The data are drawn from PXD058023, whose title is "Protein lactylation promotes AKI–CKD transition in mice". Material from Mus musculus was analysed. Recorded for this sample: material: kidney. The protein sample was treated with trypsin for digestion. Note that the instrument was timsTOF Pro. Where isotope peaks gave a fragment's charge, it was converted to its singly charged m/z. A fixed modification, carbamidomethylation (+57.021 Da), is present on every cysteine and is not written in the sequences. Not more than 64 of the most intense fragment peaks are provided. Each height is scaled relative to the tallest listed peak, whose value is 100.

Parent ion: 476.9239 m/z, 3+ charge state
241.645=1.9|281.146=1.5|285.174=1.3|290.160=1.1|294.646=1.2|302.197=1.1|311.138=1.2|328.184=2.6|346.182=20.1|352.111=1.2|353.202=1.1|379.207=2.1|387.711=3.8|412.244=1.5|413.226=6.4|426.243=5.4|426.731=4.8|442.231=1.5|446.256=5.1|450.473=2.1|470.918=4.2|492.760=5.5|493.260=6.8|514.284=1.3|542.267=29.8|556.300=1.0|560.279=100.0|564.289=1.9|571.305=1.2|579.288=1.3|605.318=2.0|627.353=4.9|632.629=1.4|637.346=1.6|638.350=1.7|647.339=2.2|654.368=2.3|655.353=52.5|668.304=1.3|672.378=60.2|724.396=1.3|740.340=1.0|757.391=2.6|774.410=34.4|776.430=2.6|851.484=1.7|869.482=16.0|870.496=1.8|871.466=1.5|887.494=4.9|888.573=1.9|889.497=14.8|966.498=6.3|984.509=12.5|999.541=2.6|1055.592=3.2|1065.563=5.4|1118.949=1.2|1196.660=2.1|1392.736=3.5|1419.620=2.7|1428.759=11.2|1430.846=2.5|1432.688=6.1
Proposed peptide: RQQELK[hydroxyisobutyryl]DVGNR, fairly confident
Calculated mass: 1427.7481 Da
Error: +1.2 ppm
Bond coverage: 6 of 10
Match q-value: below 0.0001
From protein: Catenin alpha-1 (Ctnna1, P26231)
Position in protein: 194-204
Order not shown by the fragments: R1-Q3, G9-R11
Peak annotations:
241.645=1.9 (unknown)|281.146=1.5 (unknown)|285.174=1.3 (unknown)|290.160=1.1 (unknown)|294.646=1.2 (unknown)|302.197=1.1 (unknown)|311.138=1.2 (unknown)|328.184=2.6 (b5²⁺)|346.182=20.1 (y3)|352.111=1.2 (unknown)|353.202=1.1 (unknown)|379.207=2.1 (unknown)|387.711=3.8 (y6²⁺)|412.244=1.5 (unknown)|413.226=6.4 (b3)|426.243=5.4 (b6-H2O²⁺)|426.731=4.8 (b6-NH3²⁺)|442.231=1.5 (unknown)|446.256=5.1 (unknown)|450.473=2.1 (unknown)|470.918=4.2 (precursor-H2O³⁺)|492.760=5.5 (b7²⁺)|493.260=6.8 (b7²⁺ isotope)|514.284=1.3 (unknown)|542.267=29.8 (b4)|556.300=1.0 (unknown)|560.279=100.0 (y5)|564.289=1.9 (y9-NH3²⁺)|571.305=1.2 (unknown)|579.288=1.3 (unknown)|605.318=2.0 (unknown)|627.353=4.9 (a5)|632.629=1.4 (unknown)|637.346=1.6 (b5-H2O)|638.350=1.7 (unknown)|647.339=2.2 (unknown)|654.368=2.3 (unknown)|655.353=52.5 (b5)|668.304=1.3 (unknown)|672.378=60.2 (unknown)|724.396=1.3 (unknown)|740.340=1.0 (unknown)|757.391=2.6 (y6-NH3)|774.410=34.4 (y6)|776.430=2.6 (unknown)|851.484=1.7 (unknown)|869.482=16.0 (b6)|870.496=1.8 (unknown)|871.466=1.5 (unknown)|887.494=4.9 (y7)|888.573=1.9 (unknown)|889.497=14.8 (unknown)|966.498=6.3 (b7-H2O)|984.509=12.5 (b7)|999.541=2.6 (unknown)|1055.592=3.2 (unknown)|1065.563=5.4 (b8-H2O)|1118.949=1.2 (unknown)|1196.660=2.1 (unknown)|1392.736=3.5 (unknown)|1419.620=2.7 (unknown)|1428.759=11.2 (precursor)|1430.846=2.5 (unknown)|1432.688=6.1 (unknown)